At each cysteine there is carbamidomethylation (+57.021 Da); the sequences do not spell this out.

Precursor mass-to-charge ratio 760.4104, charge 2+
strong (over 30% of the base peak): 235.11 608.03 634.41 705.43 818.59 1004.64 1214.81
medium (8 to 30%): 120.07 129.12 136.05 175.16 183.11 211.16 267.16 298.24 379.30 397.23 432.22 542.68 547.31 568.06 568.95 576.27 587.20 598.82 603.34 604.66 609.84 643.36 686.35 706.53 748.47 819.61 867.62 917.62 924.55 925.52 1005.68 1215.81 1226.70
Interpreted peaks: y1 175.16 | b2 235.11 | y4 432.22 | y5 547.31 | b6 603.34 | y12^2+ 608.03 | y6 634.41 | y13^2+ 643.36 | y7 705.43 | y7 isotope 706.53 | y8 818.59 | y8 isotope 819.61 | y9 917.62 | y10 1004.64 | y10 isotope 1005.68 | y12 1214.81 | y12 isotope 1215.81
Proposed peptide: YAAPLSVIASN[Deamidated]GSLR
Reliability: 98%
Formula: C67H110N18O22
Theoretical neutral mass: 1518.8042 Da
Share of listed intensity explained: 60%
Bonds covered: 10 of 14
Protein match: ER lumen protein retaining receptor (TGME49_224800, A0A125YY69)
Precursor neutral mass: 1518.806 Da

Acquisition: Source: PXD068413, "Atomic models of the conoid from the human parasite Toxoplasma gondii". Origin (species): Toxoplasma gondii. Isolated conoid preparation run on 12% Bis-Tris SDS-PAGE, lanes cut into three sections and pooled, in-gel trypsin digestion; 2 h gradient on C18 CSH nanocolumn, Orbitrap Eclipse OT-IT-HCD. Digestion enzyme: trypsin. Analysis was carried out on Orbitrap Eclipse. Low-resolution MS/MS; allow 0.5 m/z on fragment masses.